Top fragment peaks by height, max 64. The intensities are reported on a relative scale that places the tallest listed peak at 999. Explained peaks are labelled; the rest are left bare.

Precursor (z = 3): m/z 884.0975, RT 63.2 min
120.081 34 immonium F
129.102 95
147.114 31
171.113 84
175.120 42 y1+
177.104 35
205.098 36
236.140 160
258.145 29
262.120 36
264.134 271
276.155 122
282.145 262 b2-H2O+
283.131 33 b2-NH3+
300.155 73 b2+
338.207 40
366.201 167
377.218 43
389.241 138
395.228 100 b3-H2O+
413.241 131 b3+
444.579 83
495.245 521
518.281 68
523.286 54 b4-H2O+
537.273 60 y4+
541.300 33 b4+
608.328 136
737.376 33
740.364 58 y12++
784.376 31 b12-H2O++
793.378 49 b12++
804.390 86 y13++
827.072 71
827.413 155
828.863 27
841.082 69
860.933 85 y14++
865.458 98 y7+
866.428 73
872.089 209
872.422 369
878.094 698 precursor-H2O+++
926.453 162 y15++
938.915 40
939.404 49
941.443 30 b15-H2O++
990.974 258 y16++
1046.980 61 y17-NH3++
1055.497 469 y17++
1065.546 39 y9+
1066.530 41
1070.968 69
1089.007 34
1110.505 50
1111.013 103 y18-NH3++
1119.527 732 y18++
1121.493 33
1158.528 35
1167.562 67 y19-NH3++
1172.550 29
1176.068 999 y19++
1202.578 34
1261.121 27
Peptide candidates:
#1 (ac)-EKLQEEMLQREEAENTLQSFR | 0.95
#2 EK(ac)LQEEMLQREEAENTLQSFR | 0.05
These differ only in where the modification sits.
Chemical formula: C111H180N32O41S; Calculated monoisotopic mass: 2649.2704 Da; Error: +0.1 ppm; Source protein: Vimentin (VIM, P08670); Organism: Homo sapiens

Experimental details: The biological material was derived from Homo sapiens. Protease used: trypsin. The method of fragmentation was HCD.